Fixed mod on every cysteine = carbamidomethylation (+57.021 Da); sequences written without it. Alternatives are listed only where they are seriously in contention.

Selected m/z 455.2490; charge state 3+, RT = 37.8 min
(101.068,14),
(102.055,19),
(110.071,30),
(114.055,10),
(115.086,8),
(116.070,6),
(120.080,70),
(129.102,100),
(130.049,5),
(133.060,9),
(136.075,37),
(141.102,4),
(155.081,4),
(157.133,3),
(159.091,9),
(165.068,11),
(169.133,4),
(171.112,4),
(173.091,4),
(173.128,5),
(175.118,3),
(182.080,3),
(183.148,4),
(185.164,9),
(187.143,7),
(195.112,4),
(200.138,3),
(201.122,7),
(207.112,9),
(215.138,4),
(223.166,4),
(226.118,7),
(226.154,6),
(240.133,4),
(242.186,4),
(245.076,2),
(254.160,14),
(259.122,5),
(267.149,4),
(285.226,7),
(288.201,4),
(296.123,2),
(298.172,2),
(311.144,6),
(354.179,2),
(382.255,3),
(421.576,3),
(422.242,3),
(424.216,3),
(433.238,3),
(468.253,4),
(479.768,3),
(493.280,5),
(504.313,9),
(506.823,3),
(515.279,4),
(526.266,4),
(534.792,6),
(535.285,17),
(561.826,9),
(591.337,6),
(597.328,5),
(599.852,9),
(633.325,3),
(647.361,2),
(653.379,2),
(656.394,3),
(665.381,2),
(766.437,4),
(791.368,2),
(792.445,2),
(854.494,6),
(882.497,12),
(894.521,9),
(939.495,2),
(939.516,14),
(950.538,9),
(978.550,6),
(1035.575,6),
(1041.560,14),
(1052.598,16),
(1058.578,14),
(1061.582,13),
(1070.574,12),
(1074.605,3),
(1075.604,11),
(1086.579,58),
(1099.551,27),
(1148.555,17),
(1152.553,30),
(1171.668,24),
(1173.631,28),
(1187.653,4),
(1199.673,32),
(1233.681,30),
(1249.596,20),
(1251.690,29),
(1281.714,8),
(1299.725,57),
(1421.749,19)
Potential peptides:
  RPKPQQFFGLM[Oxidation]-[Amidated], probable
PTMs: oxidation on M11 and amidation on the C-terminus | Elemental formula: C63H98N18O14S | Precursor mass error: +1.5 ppm | Share of listed intensity explained: 24% | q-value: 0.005 | Source protein: Protachykinin-1 (Tac1, P41539) | Organism: Mus musculus
Interpreted peaks: 165.068 = y1 | 254.160 = b2 | 382.255 = b3 | 882.497 = b7 | 515.279 = b8 2+ | 1086.579 = b9 | 1199.673 = b10 | 433.238 = b7-NH3 2+ | 534.792 = b9-H2O 2+ | 535.285 = b9-NH3 2+ | 854.494 = a7 | 1058.578 = a9 | 1171.668 = a10 | 120.080 = F immonium

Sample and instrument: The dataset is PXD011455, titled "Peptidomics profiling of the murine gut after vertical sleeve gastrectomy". Source organism: Mus musculus. Sample conditions: extract: 80% acetonitrile supernatant, HLB solid phase extraction, reduced and alkylated peptides. Data were acquired on peptides that had not been treated with a protease. The instrument used was Q Exactive.